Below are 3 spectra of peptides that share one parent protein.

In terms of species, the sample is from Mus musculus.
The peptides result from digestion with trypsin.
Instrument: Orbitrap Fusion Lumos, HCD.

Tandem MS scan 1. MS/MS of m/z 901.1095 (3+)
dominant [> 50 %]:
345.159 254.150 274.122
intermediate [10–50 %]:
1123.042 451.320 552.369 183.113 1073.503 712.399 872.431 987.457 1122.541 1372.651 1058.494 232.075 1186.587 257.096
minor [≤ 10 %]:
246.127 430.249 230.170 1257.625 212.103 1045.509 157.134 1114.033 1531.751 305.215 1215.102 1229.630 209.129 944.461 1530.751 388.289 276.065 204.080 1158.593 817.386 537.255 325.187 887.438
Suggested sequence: LC[+57.0215]AIPNLRENYGELADC[+57.0215]C[+57.0215]TK[+304.2071] (99%)
Assigned peaks: internal C[+57.0215]A-CO 204.080, internal PN 212.103, internal C[+57.0215]A 232.075, a2 246.127, b2 274.122, internal DC[+57.0215] 276.065, whole tag 305.215, internal IPN 325.187, b3 345.159, y1 451.320, y2 552.369, y3 712.399, y4 872.431, y5 987.457, y6 1058.494, y16-NH3^2 1114.033, y16^2 1122.541, y16^2+i 1123.042, b13 1530.751, b13+i 1531.751

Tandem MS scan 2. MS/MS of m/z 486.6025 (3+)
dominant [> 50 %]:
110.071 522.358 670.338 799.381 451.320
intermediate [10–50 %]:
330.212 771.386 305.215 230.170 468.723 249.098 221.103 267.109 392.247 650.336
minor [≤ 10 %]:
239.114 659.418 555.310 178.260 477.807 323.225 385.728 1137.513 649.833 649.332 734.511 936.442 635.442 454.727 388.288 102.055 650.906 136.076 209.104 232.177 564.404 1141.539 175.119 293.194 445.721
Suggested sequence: [+304.2071]-SYDEHAK[+304.2071] (99%)
Assigned peaks: Imm-E 102.055, Imm-H 110.071, Imm-Y 136.076, internal HA 209.104, internal EH-CO 239.114, internal EH-H2O 249.098, internal EH 267.109, whole tag 305.215, y3^2 330.212, y4-H2O^2 385.728, b1 392.247, y1 451.320, b5^2 468.723, y2 522.358, b2 555.310, y3 659.418, b3 670.338, a4 771.386, b4 799.381, b5 936.442

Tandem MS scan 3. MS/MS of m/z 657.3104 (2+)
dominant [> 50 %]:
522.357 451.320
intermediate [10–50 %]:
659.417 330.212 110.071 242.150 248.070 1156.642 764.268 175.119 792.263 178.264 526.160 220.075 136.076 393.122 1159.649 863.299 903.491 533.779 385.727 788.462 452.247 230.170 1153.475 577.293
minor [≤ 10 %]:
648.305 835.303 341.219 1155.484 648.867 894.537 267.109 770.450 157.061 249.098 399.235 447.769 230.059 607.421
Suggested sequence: C[+57.0215]SYDEHAK[+304.2071] (99%)
Assigned peaks: Imm-H 110.071, Imm-Y 136.076, a2 220.075, b2-H2O 230.059, b2 248.070, internal EH-H2O 249.098, internal EH 267.109, y4-H2O^2 385.727, b3-H2O 393.122, y1 451.320, y5^2 452.247, y2 522.357, b4 526.160, y6^2 533.779, y7^2 577.293, precursor-H2O^2 648.305, y3 659.417, a6 764.268, y4-H2O 770.450, y4 788.462, b6 792.263, a7 835.303, b7 863.299, y5 903.491

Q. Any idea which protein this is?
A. Albumin (Alb, P07724).

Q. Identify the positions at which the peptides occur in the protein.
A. CSYDEHAK (58-65), SYDEHAK (59-65), LCAIPNLRENYGELADCCTK (98-117).

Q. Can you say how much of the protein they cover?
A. The coverage comes to 28 of 608 residues, or 5%.